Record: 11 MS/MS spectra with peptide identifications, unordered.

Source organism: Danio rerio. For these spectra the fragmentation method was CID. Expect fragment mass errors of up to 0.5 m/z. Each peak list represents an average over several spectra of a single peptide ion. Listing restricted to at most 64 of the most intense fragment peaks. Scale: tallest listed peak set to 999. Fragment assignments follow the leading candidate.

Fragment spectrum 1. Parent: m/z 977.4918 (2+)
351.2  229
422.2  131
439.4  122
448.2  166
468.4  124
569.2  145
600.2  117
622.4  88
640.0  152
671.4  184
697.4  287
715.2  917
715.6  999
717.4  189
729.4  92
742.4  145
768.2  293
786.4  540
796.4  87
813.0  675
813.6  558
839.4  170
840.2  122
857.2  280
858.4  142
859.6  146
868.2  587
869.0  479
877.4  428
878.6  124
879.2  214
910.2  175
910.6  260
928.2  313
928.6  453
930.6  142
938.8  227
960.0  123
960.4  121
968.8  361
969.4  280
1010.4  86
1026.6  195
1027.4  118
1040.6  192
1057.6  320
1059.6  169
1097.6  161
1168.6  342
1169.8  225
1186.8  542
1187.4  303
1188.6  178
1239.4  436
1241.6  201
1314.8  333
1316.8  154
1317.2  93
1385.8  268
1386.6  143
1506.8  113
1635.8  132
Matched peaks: 448.2 [y4]; 569.2 [b6]; 622.4 [b7-18]; 697.4 [y7-18]; 715.6 [y7]; 768.2 [b8]; 786.4 [y8]; 813.0 [y17^2]; 877.4 [y18^2]; 910.6 [y10-18]; 928.6 [y10]; 968.8 [precursor-18^2]; 1026.6 [b10]; 1027.4 [b10 isotope]; 1040.6 [y11-17]; 1057.6 [y11]; 1097.6 [b11]; 1168.6 [b12]; 1186.8 [y12]; 1239.4 [b13]; 1314.8 [y13]; 1385.8 [y14]; 1506.8 [b16]; 1635.8 [b17]
Sequence: AEEPAAAKEEAAAPAVEATK
Match probability: 0.99
Protein's organism: Danio rerio

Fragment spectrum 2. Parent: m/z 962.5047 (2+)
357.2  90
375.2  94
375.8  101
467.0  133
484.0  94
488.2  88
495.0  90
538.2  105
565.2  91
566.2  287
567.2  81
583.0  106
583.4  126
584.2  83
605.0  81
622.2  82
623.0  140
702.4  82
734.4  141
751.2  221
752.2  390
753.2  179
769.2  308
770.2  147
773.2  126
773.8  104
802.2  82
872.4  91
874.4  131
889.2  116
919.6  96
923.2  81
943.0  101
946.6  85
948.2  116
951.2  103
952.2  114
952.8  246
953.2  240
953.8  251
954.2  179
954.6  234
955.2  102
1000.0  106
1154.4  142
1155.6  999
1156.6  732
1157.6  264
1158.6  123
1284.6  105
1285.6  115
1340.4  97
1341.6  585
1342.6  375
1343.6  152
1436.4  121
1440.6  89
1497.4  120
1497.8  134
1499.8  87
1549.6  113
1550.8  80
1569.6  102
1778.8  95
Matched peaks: 357.2 [y3-18]; 375.2 [y3]; 467.0 [b6-17]; 484.0 [b6]; 488.2 [y4]; 565.2 [b7-18]; 566.2 [b7-17]; 567.2 [b7-17 isotope]; 583.4 [b7]; 622.2 [b8-18]; 702.4 [y6]; 751.2 [b9-18]; 752.2 [b9-17]; 753.2 [b9-17 isotope]; 769.2 [b9]; 770.2 [b9 isotope]; 773.2 [y7]; 872.4 [y8]; 953.8 [precursor-18^2]; 1155.6 [y11]; 1156.6 [y11 isotope]; 1284.6 [y12]; 1341.6 [y13]; 1342.6 [y13 isotope]; 1440.6 [y14]; 1497.8 [y15]; 1549.6 [b17]
Sequence: AVNAAGVGEPGEVADVIEVK
Match probability: 0.99

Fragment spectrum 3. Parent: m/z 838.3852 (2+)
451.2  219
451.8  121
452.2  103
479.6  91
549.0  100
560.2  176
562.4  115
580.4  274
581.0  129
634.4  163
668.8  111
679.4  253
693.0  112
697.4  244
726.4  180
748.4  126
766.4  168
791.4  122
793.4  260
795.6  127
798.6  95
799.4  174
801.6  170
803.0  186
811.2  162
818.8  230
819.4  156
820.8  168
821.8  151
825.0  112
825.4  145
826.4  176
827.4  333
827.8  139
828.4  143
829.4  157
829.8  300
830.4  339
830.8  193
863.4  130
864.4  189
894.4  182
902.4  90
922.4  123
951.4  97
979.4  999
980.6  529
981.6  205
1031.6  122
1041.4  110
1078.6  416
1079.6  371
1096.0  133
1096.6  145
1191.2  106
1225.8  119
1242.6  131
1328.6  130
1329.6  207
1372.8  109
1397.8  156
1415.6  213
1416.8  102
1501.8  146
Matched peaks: 451.2 [y3]; 580.4 [y4]; 679.4 [y5 or b6-18]; 697.4 [b6]; 793.4 [y6]; 829.4 [precursor-18^2]; 922.4 [y7]; 979.4 [y8]; 980.6 [y8 isotope]; 1078.6 [y9]; 1096.6 [b10]; 1328.6 [y11]; 1372.8 [b12]; 1415.6 [y12]; 1501.8 [b13]
Sequence: M(+15.99)ISSYVGENVEFER
Match probability: 0.99

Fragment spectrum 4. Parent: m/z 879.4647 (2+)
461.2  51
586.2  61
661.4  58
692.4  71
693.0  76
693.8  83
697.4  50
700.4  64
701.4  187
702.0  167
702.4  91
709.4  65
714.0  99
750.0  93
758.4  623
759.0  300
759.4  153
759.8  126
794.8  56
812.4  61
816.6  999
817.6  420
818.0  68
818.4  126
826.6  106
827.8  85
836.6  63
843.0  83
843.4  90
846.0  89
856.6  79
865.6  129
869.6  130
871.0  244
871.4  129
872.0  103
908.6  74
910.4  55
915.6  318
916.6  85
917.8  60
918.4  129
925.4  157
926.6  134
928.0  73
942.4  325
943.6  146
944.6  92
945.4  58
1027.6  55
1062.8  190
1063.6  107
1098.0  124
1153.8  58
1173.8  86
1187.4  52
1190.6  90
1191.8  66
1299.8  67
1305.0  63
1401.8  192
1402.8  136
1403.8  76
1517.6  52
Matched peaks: 701.4 [y12^2 or y6-18]; 758.4 [y13^2]; 816.6 [y7]; 817.6 [y7 isotope]; 843.4 [b7]; 915.6 [y8]; 916.6 [y8 isotope]; 925.4 [b8-17]; 942.4 [b8]; 943.6 [b8 isotope]; 1062.8 [y9]; 1190.6 [y10]; 1299.8 [b11]; 1401.8 [y12]; 1402.8 [y12 isotope]
Sequence: IENPNQFVPLFTNPK
Match probability: 0.99

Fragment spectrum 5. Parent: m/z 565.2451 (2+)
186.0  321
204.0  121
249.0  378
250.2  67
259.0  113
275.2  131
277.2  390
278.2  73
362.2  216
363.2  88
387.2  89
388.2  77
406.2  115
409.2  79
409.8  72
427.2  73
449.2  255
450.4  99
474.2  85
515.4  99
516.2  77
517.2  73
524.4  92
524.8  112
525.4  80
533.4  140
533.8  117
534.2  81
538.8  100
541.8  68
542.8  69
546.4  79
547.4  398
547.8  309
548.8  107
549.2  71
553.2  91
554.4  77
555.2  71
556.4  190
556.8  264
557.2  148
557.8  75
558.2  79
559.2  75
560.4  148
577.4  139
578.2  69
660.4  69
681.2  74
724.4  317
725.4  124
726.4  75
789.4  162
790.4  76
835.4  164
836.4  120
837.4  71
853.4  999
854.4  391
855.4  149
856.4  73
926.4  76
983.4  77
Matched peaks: 275.2 [y3]; 277.2 [b2]; 362.2 [y4]; 406.2 [b3]; 427.2 [y8^2]; 449.2 [y5]; 450.4 [y5 isotope]; 553.2 [b4]; 556.4 [precursor-18^2]; 577.4 [y6]; 681.2 [b5]; 724.4 [y7]; 725.4 [y7 isotope]; 835.4 [y8-18]; 853.4 [y8]; 854.4 [y8 isotope]; 926.4 [b8]; 983.4 [b9]
Sequence: FEEM(+15.99)QSSAGK
Match probability: 0.99

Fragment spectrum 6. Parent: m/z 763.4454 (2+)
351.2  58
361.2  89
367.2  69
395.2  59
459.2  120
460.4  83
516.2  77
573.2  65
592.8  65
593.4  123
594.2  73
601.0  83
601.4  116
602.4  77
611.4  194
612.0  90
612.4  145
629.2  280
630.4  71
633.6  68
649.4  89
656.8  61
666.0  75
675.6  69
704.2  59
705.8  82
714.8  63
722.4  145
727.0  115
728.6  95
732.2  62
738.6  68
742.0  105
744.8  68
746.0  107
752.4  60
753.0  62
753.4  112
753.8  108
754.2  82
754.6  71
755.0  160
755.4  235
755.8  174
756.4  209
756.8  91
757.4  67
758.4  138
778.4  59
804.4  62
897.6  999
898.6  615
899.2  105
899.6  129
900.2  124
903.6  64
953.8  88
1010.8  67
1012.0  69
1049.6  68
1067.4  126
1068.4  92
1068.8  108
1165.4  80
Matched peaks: 361.2 [y3]; 459.2 [b4]; 516.2 [b5]; 573.2 [y5]; 601.4 [a6]; 611.4 [b6-18]; 629.2 [b6]; 897.6 [y8]; 898.6 [y8 isotope]; 1010.8 [y9]; 1067.4 [y10]; 1068.4 [y10 isotope]; 1165.4 [b11]
Sequence: LTDEGIPQVIVLTK
Match probability: 0.99

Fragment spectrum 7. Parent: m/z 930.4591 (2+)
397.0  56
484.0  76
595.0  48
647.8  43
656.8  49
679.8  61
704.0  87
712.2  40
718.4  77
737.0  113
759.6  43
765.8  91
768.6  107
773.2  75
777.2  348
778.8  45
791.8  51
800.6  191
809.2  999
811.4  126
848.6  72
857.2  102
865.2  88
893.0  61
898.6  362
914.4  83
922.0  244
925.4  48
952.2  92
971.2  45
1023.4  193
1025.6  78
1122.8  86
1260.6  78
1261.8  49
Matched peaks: 397.0 [y3]; 484.0 [y4]; 704.0 [y12^2]; 718.4 [y6]; 800.6 [b14^2 or y14-18^2]; 809.2 [y14^2 or a7]; 857.2 [b15^2]; 865.2 [y7]; 952.2 [y8]; 1023.4 [y9]
Sequence: IEPNM(+15.99)HVASFAYSHIK
Match probability: 0.99

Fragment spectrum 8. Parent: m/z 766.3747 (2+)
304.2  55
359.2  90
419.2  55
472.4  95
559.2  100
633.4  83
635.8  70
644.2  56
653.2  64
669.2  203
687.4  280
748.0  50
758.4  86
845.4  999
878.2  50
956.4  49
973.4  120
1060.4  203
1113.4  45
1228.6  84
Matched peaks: 304.2 [y2]; 359.2 [b3]; 419.2 [y3]; 472.4 [b4]; 559.2 [b5]; 633.4 [y5]; 644.2 [y11^2]; 669.2 [b6-18]; 687.4 [b6]; 845.4 [y7]; 956.4 [y8-17]; 973.4 [y8]; 1060.4 [y9]; 1113.4 [b10]; 1228.6 [b11]
Sequence: MINLSQPDTIDER
Match probability: 0.99

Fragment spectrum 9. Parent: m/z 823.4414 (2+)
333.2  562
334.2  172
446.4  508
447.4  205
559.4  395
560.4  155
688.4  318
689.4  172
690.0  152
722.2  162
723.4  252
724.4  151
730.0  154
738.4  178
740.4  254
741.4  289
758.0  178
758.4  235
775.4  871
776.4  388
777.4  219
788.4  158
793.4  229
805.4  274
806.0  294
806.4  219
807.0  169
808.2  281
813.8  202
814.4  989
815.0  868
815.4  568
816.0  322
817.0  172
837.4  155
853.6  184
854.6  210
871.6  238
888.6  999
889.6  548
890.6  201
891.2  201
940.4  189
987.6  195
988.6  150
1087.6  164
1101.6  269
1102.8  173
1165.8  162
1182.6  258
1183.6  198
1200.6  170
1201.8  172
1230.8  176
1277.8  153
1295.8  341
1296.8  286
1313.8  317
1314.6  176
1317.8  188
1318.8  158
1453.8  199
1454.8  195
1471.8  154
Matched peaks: 333.2 [y3]; 446.4 [y4]; 447.4 [y4 isotope]; 559.4 [y5]; 560.4 [y5 isotope]; 688.4 [y6]; 689.4 [y6 isotope]; 738.4 [y14^2]; 740.4 [b8-18]; 741.4 [b8-17]; 758.4 [b8]; 775.4 [y7]; 776.4 [y7 isotope]; 814.4 [precursor-18^2]; 853.6 [b9-18]; 854.6 [b9-17]; 871.6 [b9 or y8-17]; 888.6 [y8]; 889.6 [y8 isotope]; 940.4 [b10-18]; 987.6 [y9]; 988.6 [y9 isotope]; 1087.6 [b11]; 1101.6 [y10]; 1182.6 [b12-18]; 1200.6 [b12]; 1230.8 [y11]; 1295.8 [b13-18]; 1296.8 [b13-18 isotope]; 1313.8 [b13]; 1317.8 [y12]; 1318.8 [y12 isotope]; 1453.8 [b15-18]; 1471.8 [b15]
Sequence: GLGTSENVLSEILGTR
Match probability: 0.99

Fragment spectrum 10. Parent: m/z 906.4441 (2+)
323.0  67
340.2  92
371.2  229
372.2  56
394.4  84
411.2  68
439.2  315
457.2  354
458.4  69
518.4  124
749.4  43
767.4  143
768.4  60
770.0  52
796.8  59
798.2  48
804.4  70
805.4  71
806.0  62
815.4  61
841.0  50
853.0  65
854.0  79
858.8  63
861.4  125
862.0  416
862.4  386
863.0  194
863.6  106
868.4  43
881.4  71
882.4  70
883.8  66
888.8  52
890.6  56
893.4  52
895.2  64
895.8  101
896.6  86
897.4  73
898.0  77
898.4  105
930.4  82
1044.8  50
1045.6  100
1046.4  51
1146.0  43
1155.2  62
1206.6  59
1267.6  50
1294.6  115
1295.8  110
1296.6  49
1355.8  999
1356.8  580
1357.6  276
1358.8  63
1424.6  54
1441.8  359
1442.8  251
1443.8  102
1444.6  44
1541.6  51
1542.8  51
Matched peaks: 340.2 [b5-18]; 371.2 [y4]; 372.2 [y4 isotope]; 439.2 [b6-18]; 457.2 [b6]; 458.4 [b6 isotope]; 518.4 [y5]; 749.4 [b9-18]; 767.4 [b9]; 768.4 [b9 isotope]; 815.4 [y8]; 898.4 [precursor-17^2]; 930.4 [y9]; 1045.6 [y10]; 1046.4 [y10 isotope]; 1206.6 [b13-17]; 1294.6 [b14]; 1355.8 [y13]; 1356.8 [y13 isotope]; 1424.6 [b15-17]; 1441.8 [b15]; 1442.8 [b15 isotope]
Sequence: GGGVSVPNVDDPEAFPALA
Match probability: 0.90

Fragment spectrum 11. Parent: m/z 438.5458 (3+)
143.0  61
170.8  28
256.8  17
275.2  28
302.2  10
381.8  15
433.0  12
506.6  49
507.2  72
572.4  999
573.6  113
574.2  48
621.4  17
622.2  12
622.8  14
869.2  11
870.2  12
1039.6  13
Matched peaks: 143.0 [a2]; 275.2 [y2]; 302.2 [b3]; 507.2 [y8^2]; 572.4 [y9^2]; 574.2 [y5-18]
Sequence: AVMFC(+57.02)LSDDKK
Match probability: 0.99